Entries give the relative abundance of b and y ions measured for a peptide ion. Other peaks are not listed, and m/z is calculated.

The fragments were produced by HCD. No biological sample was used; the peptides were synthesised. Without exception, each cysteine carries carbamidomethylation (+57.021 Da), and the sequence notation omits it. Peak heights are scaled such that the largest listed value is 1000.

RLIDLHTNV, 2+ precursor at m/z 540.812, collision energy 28
- mz[232.129]=177 y2+
- mz[333.177]=265 y3+
- mz[374.727]=676 b6++
- mz[425.251]=794 b7++
- mz[470.236]=177 y4+
- mz[482.272]=941 b8++
- mz[498.303]=1000 b4+
- mz[583.320]=235 y5+
- mz[611.388]=529 b5+
- mz[748.446]=765 b6+
- mz[849.494]=177 b7+

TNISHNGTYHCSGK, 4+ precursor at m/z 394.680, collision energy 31
- mz[147.113]=320 y1+
- mz[204.134]=250 y2+
- mz[216.098]=340 b2+
- mz[226.102]=100 y4++
- mz[291.166]=370 y3+
- mz[294.632]=370 y5++
- mz[376.163]=160 y6++
- mz[387.502]=370 y10+++
- mz[416.512]=450 y11+++
- mz[426.687]=80 y7++
- mz[451.197]=1000 y4+
- mz[454.207]=60 y12+++
- mz[455.198]=180 y8++
- mz[458.195]=80 b12+++
- mz[512.219]=280 y9++
- mz[580.749]=300 y10++
- mz[588.256]=600 y5+
- mz[624.265]=340 y11++
- mz[686.789]=20 b12++
- mz[751.319]=200 y6+
- mz[852.367]=100 y7+
- mz[909.388]=200 y8+
- mz[1023.431]=300 y9+

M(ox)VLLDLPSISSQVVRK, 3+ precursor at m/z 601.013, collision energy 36
- mz[147.113]=90 y1+
- mz[247.111]=380 b2+
- mz[303.214]=50 y2+
- mz[360.195]=430 b3+
- mz[402.240]=40 y7++
- mz[402.282]=60 y3+
- mz[458.782]=40 y8++
- mz[501.351]=120 y4+
- mz[502.298]=30 y9++
- mz[550.825]=870 y10++
- mz[588.306]=130 b5+
- mz[607.367]=130 y11++
- mz[629.409]=150 y5+
- mz[664.880]=110 y12++
- mz[701.390]=120 b6+
- mz[716.441]=280 y6+
- mz[721.422]=30 y13++
- mz[803.473]=890 y7+
- mz[916.557]=220 y8+
- mz[1003.589]=350 y9+
- mz[1100.642]=1000 y10+
- mz[1213.726]=40 y11+
- mz[1328.753]=60 y12+

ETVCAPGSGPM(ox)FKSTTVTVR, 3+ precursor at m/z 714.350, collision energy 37
- mz[175.119]=327 y1+
- mz[231.098]=289 b2+
- mz[274.187]=38 y2+
- mz[330.166]=58 b3+
- mz[375.235]=154 y3+
- mz[474.303]=77 y4+
- mz[490.197]=38 b4+
- mz[519.801]=38 y9++
- mz[575.351]=115 y5+
- mz[593.318]=19 y10++
- mz[641.845]=192 y11++
- mz[670.356]=173 y12++
- mz[676.399]=192 y6+
- mz[713.872]=192 y13++
- mz[742.382]=231 y14++
- mz[763.431]=885 y7+
- mz[790.909]=1000 y15++
- mz[826.427]=173 y16++
- mz[891.526]=461 y8+
- mz[906.443]=38 y17++
- mz[1038.594]=327 y9+
- mz[1185.630]=19 y10+
- mz[1282.682]=38 y11+
- mz[1339.704]=19 y12+
- mz[1580.810]=38 y15+

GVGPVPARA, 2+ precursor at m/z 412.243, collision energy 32
- mz[157.097]=100 b2+
- mz[207.627]=40 y4++
- mz[214.119]=30 b3+
- mz[305.687]=40 y6++
- mz[317.193]=20 y3+
- mz[334.198]=10 y7++
- mz[367.719]=50 b8++
- mz[414.246]=1000 y4+
- mz[513.314]=120 y5+
- mz[610.367]=100 y6+
- mz[667.389]=280 y7+

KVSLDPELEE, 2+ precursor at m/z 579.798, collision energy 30
- mz[148.060]=782 y1+
- mz[228.171]=34 b2+
- mz[277.103]=230 y2+
- mz[315.203]=34 b3+
- mz[320.687]=34 b6++
- mz[385.208]=92 b7++
- mz[390.187]=80 y3+
- mz[428.287]=92 b4+
- mz[506.271]=46 b9++
- mz[543.314]=517 b5+
- mz[616.282]=195 y5+
- mz[769.409]=1000 b7+
- mz[882.493]=816 b8+
- mz[1011.536]=425 b9+